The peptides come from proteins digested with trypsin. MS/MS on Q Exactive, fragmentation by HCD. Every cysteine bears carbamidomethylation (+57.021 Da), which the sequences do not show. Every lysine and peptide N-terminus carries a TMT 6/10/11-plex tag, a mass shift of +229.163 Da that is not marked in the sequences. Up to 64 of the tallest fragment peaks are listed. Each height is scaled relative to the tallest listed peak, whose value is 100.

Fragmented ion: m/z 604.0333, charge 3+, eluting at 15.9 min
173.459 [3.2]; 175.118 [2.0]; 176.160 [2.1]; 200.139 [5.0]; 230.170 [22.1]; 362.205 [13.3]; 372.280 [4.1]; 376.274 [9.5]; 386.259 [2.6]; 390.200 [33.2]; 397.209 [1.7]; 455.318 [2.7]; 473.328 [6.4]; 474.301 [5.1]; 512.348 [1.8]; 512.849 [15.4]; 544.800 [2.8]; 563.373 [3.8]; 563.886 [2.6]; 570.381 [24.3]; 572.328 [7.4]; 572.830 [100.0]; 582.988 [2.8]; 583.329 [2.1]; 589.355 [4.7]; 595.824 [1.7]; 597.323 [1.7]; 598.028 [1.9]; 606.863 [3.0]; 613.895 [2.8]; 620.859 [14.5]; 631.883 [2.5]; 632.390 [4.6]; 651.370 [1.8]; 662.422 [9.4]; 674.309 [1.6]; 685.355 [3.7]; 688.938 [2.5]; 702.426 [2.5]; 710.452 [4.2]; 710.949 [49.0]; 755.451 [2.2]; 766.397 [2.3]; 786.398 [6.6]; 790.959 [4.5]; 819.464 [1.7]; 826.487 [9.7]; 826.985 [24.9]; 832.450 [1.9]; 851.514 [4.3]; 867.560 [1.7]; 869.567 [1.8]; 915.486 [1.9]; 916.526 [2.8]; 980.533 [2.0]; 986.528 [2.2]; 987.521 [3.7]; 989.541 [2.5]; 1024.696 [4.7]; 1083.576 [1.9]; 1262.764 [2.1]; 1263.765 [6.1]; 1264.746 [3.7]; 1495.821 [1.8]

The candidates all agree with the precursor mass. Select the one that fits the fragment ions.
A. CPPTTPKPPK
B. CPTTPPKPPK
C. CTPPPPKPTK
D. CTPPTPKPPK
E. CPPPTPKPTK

Result: A, CPPTTPKPPK. Matched b and y ion counts: 13 for A, 10 for B, 5 for C, 11 for D and 5 for E.

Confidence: 99%
Fragment ions:
whole tag: 230.170
a1: 362.205
y1: 376.274
b1: 390.200
PPTT internal: 397.209
y2-H2O: 455.318
y2: 473.328
y9^3: 474.301
y5^2: 512.849
y6^2: 563.373
y3: 570.381
precursor-H2O^3: 598.028
y7^2: 613.895
b7^2: 620.859
y8^2: 662.422
b4: 685.355
y9^2: 710.949
b5: 786.398
PPTTPK internal: 851.514
y5: 1024.696